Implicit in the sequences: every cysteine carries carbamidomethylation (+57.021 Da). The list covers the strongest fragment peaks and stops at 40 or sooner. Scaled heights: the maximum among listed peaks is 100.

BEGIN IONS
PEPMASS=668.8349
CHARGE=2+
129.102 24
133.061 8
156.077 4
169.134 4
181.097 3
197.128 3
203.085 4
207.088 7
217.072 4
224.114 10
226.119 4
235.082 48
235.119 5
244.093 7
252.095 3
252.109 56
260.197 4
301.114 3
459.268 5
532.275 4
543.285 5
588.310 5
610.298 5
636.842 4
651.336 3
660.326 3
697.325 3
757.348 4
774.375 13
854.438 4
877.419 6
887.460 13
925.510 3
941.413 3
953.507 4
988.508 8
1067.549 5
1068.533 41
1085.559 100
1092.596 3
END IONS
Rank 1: NHPTLGEEARVN (0.99)
PTMs: none
Chemical formula: C55H89N19O20
Mass error: +1.6 ppm
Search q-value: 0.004
Species: Caenorhabditis elegans
Stretches of unproven order: N1-H2, G6-E7, A9-V11
Identified fragments: 1085.559: y10, 252.109: b2, 235.082: b2-NH3, 1068.533: y10-NH3, 774.375: y7, 887.460: y8, 224.114: a2, 133.061: y1, 988.508: y9, 235.119: internal HP, 1067.549: y10-H2O, 459.268: y4, 588.310: y5, 543.285: y10²⁺, 757.348: y7-NH3, 660.326: prec-NH3²⁺

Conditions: The sample analysed here came from Caenorhabditis elegans. Meiotic nuclei isolated from young adults; anti-HA immunoprecipitation of SYP-4::HA, SDS-PAGE, in-gel trypsin or chymotrypsin digestion; nanoLC C18 (HSS T3) coupled to Orbitrap Fusion Lumos, positive mode, data-dependent MS/MS; Mascot search with phospho (STY). Protein cleavage by chymotrypsin.